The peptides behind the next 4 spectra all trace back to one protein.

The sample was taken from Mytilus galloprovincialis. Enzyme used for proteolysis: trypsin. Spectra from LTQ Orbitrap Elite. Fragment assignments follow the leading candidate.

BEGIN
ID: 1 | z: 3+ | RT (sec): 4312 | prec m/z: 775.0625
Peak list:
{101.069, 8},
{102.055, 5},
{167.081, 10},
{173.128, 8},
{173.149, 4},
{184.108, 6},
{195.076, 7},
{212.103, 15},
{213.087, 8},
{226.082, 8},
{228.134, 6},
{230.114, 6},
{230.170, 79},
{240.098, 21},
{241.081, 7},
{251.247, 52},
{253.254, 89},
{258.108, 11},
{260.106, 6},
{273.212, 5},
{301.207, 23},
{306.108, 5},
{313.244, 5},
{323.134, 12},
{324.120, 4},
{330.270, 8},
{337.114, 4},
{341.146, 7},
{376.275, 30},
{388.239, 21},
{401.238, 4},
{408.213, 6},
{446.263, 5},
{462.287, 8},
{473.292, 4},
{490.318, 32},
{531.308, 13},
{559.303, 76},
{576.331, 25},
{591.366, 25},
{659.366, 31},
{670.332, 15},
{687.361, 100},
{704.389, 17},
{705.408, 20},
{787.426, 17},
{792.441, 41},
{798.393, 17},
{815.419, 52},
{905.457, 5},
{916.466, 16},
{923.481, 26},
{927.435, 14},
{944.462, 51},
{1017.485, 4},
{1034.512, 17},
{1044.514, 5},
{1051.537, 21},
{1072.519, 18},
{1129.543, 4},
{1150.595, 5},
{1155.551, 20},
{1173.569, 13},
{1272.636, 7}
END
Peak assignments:
- y1, 376.28
- y2, 490.32
- y3, 591.37
- y4, 705.41
- y5, 792.44
- y6, 923.48
- y7, 1051.54
- b1, 301.21
- b2, 388.24
- b4, 559.30
- b5, 687.36
- b6, 815.42
- b7, 944.46
- b8, 1072.52
- b9, 1173.57
- b10, 1272.64
- y2-NH3, 473.29
- y7-NH3, 1034.51
- b5-NH3, 670.33
- b6-NH3, 798.39
- b7-NH3, 927.44
- b9-H2O, 1155.55
- a1, 273.21
- a4, 531.31
- a5, 659.37
- a6, 787.43
- a7, 916.47
- internal QT-H2O, 212.10
- internal VQ, 228.13
- internal QT, 230.11
- internal QE-H2O, 240.10
- internal QE, 258.11
- internal QM, 260.11
- immonium Q, 101.07
- immonium E, 102.06
- intact tag, 230.17
Peptide call: (+229.16)-ASGNQQEQTVQMSNTNK(+229.16) 99%

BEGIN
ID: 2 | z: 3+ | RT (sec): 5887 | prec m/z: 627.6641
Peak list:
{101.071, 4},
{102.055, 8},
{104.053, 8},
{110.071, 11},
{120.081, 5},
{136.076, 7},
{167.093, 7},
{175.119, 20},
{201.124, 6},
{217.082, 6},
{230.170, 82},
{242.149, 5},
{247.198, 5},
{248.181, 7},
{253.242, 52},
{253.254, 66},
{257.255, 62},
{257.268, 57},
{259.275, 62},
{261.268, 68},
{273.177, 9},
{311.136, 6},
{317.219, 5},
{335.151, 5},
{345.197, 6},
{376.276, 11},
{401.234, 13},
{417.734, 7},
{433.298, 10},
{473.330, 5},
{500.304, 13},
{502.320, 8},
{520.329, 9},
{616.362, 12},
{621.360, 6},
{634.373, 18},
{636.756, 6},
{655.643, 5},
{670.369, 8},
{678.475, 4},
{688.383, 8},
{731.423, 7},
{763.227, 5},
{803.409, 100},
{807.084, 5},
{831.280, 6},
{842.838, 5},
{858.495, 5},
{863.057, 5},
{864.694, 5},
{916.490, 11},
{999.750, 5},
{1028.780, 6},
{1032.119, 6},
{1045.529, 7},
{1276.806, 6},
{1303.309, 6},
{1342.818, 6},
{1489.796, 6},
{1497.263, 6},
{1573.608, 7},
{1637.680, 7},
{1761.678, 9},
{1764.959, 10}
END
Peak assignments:
- y1, 376.28
- y2, 433.30
- y3, 520.33
- y4, 634.37
- b2, 401.23
- b3, 500.30
- b5, 688.38
- b6, 803.41
- b7, 916.49
- b8, 1045.53
- y3-H2O, 502.32
- y4-H2O, 616.36
- b5-H2O, 670.37
- immonium E, 102.06
- immonium M, 104.05
- intact tag, 230.17
Peptide call: (+229.16)-NGVSTDIEMANSGK(+229.16) 99%

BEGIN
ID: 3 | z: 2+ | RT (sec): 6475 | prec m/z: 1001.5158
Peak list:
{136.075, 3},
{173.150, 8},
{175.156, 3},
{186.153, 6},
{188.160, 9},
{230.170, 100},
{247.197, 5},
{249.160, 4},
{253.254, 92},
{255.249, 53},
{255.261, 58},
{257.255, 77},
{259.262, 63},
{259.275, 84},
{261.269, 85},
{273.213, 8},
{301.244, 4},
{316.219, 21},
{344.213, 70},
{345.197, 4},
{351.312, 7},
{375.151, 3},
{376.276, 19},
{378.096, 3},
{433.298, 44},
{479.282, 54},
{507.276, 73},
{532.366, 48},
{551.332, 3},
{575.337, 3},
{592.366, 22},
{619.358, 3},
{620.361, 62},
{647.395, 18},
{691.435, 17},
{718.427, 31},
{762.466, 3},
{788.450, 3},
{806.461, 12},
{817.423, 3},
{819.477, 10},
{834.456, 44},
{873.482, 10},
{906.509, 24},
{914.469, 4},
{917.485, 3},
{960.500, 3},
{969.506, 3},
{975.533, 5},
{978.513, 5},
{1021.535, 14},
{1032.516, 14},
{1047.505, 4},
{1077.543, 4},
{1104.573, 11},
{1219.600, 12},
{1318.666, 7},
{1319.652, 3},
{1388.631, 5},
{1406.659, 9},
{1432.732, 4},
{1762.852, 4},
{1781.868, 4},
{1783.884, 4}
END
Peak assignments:
- y1, 376.28
- y2, 433.30
- y3, 532.37
- y4, 647.40
- y5, 718.43
- y6, 819.48
- y7, 906.51
- y8, 1021.54
- b1, 344.21
- b2, 507.28
- b3, 620.36
- b5, 834.46
- y9-CH4SO, 1104.57
- y10-CH4SO, 1219.60
- y11-CH4SO, 1318.67
- b5-NH3, 817.42
- b7-CH4SO, 1032.52
- b11-CH4SO, 1406.66
- a1, 316.22
- a2, 479.28
- a3, 592.37
- a5, 806.46
- internal DSTA, 375.15
- internal DM(+15.99)D, 378.10
- immonium Y, 136.08
- intact tag, 230.17
Peptide call: (+229.16)-NYLVDM(+15.99)DSTADVGK(+229.16) 99%

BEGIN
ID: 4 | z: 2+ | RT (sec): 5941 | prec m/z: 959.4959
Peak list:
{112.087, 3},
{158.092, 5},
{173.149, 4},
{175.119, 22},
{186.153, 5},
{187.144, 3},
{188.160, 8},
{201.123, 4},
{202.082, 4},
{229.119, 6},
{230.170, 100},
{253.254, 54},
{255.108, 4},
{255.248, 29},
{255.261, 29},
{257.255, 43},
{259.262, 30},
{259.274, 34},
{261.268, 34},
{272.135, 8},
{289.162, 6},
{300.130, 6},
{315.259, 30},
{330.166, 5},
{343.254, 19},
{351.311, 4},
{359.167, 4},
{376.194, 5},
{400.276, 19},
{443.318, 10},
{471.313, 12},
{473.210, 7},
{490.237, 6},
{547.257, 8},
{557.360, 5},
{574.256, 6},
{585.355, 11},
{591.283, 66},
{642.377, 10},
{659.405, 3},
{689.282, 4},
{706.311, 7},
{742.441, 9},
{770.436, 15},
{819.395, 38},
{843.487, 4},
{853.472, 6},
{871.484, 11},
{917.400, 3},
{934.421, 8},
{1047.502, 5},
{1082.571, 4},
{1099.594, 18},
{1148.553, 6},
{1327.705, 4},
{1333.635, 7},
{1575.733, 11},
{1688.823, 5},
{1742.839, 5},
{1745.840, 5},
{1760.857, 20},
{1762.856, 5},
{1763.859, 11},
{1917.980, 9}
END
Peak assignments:
- y1, 175.12
- y2, 289.16
- y3, 376.19
- y4, 490.24
- y5, 591.28
- y6, 706.31
- y7, 819.40
- y8, 934.42
- y9, 1047.50
- y10, 1148.55
- y12, 1333.64
- y15, 1575.73
- b1, 343.25
- b2, 400.28
- b3, 471.31
- b4, 585.36
- b5, 642.38
- b6, 770.44
- b7, 871.48
- b9, 1099.59
- b11, 1327.71
- y1-NH3, 158.09
- y2-NH3, 272.14
- y3-NH3, 359.17
- y4-NH3, 473.21
- y5-NH3, 574.26
- y6-NH3, 689.28
- y8-NH3, 917.40
- b7-H2O, 853.47
- b9-NH3, 1082.57
- a1, 315.26
- a3, 443.32
- a4, 557.36
- a6, 742.44
- a7, 843.49
- precursor, 1917.98
- internal ID-CO, 201.12
- internal NS, 202.08
- internal ID, 229.12
- internal NGQ, 300.13
- internal TID, 330.17
- immonium R-NH3, 112.09
- intact tag, 230.17
Peptide call: (+229.16)-IGANGQTIDIDTNSNR 99%

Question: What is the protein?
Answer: Hemicentin (MGAL_10B047027, A0A8B6FU41).